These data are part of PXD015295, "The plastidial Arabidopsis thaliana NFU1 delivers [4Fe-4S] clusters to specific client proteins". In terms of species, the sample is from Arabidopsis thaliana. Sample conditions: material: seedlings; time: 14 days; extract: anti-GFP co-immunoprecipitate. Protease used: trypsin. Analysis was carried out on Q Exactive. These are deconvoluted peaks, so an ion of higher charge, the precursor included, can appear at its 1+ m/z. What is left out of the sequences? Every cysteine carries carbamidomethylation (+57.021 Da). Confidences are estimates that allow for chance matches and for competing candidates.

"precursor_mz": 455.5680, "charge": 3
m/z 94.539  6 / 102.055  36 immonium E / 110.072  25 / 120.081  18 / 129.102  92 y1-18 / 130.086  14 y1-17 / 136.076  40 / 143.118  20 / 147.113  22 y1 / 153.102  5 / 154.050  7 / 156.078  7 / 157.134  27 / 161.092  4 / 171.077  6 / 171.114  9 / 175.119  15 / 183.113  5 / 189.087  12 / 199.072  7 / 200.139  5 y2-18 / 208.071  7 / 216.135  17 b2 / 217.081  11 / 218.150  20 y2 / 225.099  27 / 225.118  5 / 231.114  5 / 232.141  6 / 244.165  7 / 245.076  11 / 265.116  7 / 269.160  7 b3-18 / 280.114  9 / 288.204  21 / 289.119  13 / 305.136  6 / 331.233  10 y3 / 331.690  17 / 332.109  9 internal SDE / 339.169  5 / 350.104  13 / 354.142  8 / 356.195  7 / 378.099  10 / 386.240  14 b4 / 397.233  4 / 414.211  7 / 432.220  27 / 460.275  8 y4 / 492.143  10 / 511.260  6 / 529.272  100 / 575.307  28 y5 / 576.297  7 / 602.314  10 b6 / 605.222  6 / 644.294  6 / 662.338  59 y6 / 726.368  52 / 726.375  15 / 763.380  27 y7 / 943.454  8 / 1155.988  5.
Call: SKAVSETSDELAK
Posterior probability: 99%
Next best: n/a
PTMs: none
Calculated monoisotopic mass: 1363.6831 Da
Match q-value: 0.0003
Order not shown by the fragments: S1-K2, A3-V4, S5-E6